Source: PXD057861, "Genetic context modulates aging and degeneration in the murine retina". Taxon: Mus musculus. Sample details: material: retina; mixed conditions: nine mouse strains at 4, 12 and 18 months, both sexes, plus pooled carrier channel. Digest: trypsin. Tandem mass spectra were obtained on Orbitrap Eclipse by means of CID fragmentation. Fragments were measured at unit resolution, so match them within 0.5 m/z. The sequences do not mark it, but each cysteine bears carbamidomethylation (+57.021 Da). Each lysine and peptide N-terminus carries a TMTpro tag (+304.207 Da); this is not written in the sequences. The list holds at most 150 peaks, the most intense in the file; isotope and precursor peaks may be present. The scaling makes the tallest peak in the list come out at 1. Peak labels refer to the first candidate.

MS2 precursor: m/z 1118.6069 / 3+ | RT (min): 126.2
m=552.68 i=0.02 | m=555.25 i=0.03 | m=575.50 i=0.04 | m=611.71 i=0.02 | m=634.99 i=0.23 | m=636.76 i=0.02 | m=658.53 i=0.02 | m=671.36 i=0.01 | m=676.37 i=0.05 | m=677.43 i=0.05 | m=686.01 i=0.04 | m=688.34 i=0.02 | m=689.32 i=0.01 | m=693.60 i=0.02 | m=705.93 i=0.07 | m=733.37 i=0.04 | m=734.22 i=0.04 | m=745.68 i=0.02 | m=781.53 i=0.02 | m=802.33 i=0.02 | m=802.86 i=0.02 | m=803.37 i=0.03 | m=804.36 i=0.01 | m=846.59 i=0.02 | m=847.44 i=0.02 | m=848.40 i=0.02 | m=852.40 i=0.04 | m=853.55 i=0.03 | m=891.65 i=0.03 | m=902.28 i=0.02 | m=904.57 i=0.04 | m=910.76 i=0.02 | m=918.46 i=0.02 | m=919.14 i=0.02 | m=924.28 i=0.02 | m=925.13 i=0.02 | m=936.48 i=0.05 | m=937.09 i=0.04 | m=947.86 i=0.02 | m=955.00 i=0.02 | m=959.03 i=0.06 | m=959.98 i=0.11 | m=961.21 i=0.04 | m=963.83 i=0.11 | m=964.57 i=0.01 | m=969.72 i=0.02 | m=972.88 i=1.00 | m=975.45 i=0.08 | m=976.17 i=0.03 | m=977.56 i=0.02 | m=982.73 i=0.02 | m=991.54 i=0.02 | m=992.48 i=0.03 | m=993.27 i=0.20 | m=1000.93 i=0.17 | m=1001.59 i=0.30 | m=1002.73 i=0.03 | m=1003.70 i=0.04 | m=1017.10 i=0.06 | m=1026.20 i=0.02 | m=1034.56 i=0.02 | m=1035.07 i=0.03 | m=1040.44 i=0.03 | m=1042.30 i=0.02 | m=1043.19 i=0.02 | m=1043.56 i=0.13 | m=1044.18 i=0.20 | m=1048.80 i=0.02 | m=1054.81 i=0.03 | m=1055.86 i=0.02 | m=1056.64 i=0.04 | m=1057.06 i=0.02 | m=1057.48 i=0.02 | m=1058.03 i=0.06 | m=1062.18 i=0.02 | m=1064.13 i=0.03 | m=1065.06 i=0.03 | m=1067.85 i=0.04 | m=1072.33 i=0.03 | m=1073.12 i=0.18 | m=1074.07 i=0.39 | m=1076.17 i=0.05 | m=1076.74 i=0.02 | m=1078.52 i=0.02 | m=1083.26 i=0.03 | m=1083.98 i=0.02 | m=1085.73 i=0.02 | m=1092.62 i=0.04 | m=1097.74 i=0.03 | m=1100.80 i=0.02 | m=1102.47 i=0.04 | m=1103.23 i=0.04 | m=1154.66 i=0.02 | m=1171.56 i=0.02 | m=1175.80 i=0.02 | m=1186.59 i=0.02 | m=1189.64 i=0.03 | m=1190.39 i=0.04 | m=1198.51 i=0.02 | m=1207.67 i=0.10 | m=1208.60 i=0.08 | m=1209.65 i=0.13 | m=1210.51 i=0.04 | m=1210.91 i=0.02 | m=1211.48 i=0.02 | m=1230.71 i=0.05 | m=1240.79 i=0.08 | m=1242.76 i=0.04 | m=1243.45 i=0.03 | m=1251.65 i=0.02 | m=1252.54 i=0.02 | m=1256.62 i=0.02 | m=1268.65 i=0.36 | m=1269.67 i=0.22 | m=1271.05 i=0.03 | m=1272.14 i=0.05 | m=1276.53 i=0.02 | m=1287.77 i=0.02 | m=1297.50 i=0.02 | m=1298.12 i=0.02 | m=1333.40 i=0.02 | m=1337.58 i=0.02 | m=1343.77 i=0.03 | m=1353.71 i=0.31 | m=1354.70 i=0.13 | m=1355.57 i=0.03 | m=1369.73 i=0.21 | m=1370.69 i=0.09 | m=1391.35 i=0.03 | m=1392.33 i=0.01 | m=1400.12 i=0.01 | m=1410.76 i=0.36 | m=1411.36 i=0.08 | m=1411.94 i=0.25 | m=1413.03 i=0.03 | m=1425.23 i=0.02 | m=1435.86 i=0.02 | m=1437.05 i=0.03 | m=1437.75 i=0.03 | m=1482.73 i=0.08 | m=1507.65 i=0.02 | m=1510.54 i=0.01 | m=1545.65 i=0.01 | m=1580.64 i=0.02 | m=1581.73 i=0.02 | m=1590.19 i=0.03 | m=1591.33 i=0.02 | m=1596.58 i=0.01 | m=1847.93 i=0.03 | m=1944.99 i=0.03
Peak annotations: [(803.37, "y7"), (904.57, "y8 +T"), (975.45, "y9 +A"), (1171.56, "y11 +PV"), (1268.65, "y12 +P"), (634.99, "y12^2"), (1369.73, "y13 +T"), (1482.73, "y14 +L"), (972.88, "y19^2"), (1000.93, "y20^2 +G"), (781.53, "b5"), (852.40, "b6 +A"), (1040.44, "b8 +ST"), (1240.79, "b10 +SL"), (1353.71, "b11 +L"), (1410.76, "b12 +G"), (936.48, "b17^2"), (993.27, "b18^2 +L"), (1043.56, "b19^2 +T"), (963.83, "y19-18^2 or y19-17^2"), (804.36, "y7+i"), (1269.67, "y12+i"), (1354.70, "b11+i"), (1370.69, "y13+i")]
Suggested sequence: NFSGAASTSLLGPPPGLLTPPVATDLSQNAR
P(correct): 99%
Error: +1.1 ppm
Explained intensity: 45%
Bond coverage: 13 of 30
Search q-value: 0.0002
From protein: Cell cycle and apoptosis regulator protein 2 (Ccar2, Q8VDP4)
Protein positions: 17-47